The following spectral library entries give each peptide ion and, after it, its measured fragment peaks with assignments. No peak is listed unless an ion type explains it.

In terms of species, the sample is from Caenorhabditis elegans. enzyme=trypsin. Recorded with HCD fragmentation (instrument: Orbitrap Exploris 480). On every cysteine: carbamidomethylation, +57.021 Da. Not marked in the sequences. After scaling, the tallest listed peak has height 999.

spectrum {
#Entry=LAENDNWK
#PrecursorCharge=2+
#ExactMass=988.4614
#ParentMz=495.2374
#Ion m/z, rel. int., assignment
876.3798, 932, y_7
805.3420, 761, y_6
787.3312, 213, y_6-H2O
676.2999, 343, y_5
562.2593, 134, y_4
447.2330, 169, y_3
333.1896, 194, y_2
230.0759, 67, internal ND
201.0857, 83, internal AE
185.1275, 586, b_2
159.0912, 82, imm(W)
157.1327, 999, a_2
147.1122, 181, y_1
130.0855, 91, y_1-NH3
129.1015, 185, y_1-H2O
}
Chance of being right: 99%

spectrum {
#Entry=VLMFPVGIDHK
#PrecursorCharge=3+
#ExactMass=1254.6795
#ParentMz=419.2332
#Ion m/z, rel. int., assignment
765.4147, 987, y_7
619.3211, 273, internal PVGIDH
569.3026, 727, y_5
491.2666, 285, b_4
456.7472, 442, y_8++
399.2017, 298, y_3
383.2157, 489, y_7++
284.1697, 427, y_2
266.1611, 311, y_2-H2O
213.1595, 402, b_2
185.1644, 875, a_2
129.1019, 261, y_1-H2O
120.0804, 999, imm(F)
}
Chance of being right: 99%

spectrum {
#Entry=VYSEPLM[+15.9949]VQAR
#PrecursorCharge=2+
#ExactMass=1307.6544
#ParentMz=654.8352
#Ion m/z, rel. int., assignment
1209.5925, 46, y_10
1046.5271, 653, y_9
1028.5155, 40, y_9-H2O
982.5281, 438, y_9-CH4SO
959.4947, 140, y_8
895.4987, 78, y_8-CH4SO
830.4506, 999, y_7
766.4551, 631, y_7-CH4SO
733.3996, 66, y_6
669.4028, 33, y_6-CH4SO
645.8235, 43, precursor-H2O++
620.3163, 119, y_5
596.2921, 28, y_10-H2O++
556.3209, 31, y_5-CH4SO
479.2130, 20, b_4
473.2816, 90, y_4
461.2010, 77, b_4-H2O
415.7290, 676, y_7++
383.7324, 73, y_7-CH4SO++
380.1440, 42, internal YSE
374.2140, 68, y_3
367.2044, 40, y_6++
362.1341, 92, internal YSE-H2O
358.1812, 35, internal PLM[+15.9949]
350.1713, 148, b_3
332.1585, 183, b_3-H2O
263.1378, 450, b_2
251.1010, 55, internal YS
246.1550, 62, y_2
235.1430, 984, a_2
233.0927, 41, internal YS-H2O
223.1066, 22, internal YS-CO
217.0806, 121, internal SE
211.1428, 33, internal PL
199.0709, 47, internal SE-H2O
189.0861, 93, internal SE-CO
183.1496, 39, internal PL-CO
175.1179, 132, y_1
136.0750, 805, imm(Y)
}
Chance of being right: 99%

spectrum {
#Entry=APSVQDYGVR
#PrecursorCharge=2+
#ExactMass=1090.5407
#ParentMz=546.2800
#Ion m/z, rel. int., assignment
1020.5090, 116, y_9
923.4519, 999, y_8
905.4536, 64, y_8-H2O
836.4184, 333, y_7
737.3549, 738, y_6
720.3250, 111, y_6-NH3
609.2934, 358, y_5
510.7561, 617, y_9++
494.2680, 349, y_4
331.2076, 96, y_3
274.1842, 59, y_2
256.1277, 177, b_3
238.1174, 143, b_3-H2O
228.1333, 198, a_3
187.1078, 59, internal SV
185.0912, 155, internal PS
175.1181, 211, y_1
169.0968, 295, b_2
167.0808, 86, internal PS-H2O
159.1122, 103, internal SV-CO
157.0962, 114, internal GV
141.1015, 515, a_2
136.0752, 157, imm(Y)
129.1017, 398, internal GV-CO
}
Chance of being right: 99%

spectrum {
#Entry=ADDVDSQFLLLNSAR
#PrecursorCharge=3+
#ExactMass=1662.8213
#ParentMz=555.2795
#Ion m/z, rel. int., assignment
991.4377, 69, b_9
933.5391, 140, y_8
878.3516, 115, b_8
786.4861, 237, y_7
673.3954, 666, y_6
656.3745, 74, y_6-NH3
560.3120, 797, y_5
543.2900, 79, y_5-NH3
447.2288, 530, y_4
333.1862, 64, y_3
302.0957, 155, b_3
246.1544, 79, y_2
228.1334, 70, internal LN
227.1743, 137, internal LL
199.1797, 197, internal LL-CO
187.0707, 90, b_2
175.1184, 228, y_1
159.0761, 102, a_2
120.0800, 999, imm(F)
}
Chance of being right: 99%